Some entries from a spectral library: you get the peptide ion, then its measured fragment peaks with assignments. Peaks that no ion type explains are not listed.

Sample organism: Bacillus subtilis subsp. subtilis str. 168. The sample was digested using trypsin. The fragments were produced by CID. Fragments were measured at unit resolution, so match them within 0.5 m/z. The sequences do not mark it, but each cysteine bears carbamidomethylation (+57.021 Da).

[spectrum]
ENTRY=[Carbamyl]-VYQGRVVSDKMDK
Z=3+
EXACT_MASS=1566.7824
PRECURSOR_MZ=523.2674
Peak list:
244.15;0.021 [y2-H2O] 411.83;0.029 [y7++] 567.95;0.184 [y10++] 632.02;0.347 [y11++] 711.63;0.146 [b12++] 713.61;1.000 [y12++] 723.38;0.095 [y6] 724.34;0.026 [y6 iso1] 746.52;0.050 [b6] 747.60;0.018 [b6 iso1]
822.56;0.023 [y7]
Confidence in the match: probable

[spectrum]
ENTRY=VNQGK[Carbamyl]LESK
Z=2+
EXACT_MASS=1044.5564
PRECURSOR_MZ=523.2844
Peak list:
214.05;0.090 [b2] 234.10;0.119 [y2] 325.10;0.041 [b3-NH3] 342.16;0.137 [b3] 363.16;0.061 [y3] 399.31;0.036 [b4] 459.23;0.102 [y4-NH3] 476.24;0.148 [y4] 513.97;1.000 [p-H2O++] 570.34;0.042 [b5]
647.35;0.075 [y5] 704.32;0.303 [y6] 795.45;0.075 [b7-NH3] 812.45;0.074 [b7] 815.37;0.104 [y7-NH3] 832.46;0.321 [y7]
Confidence in the match: probable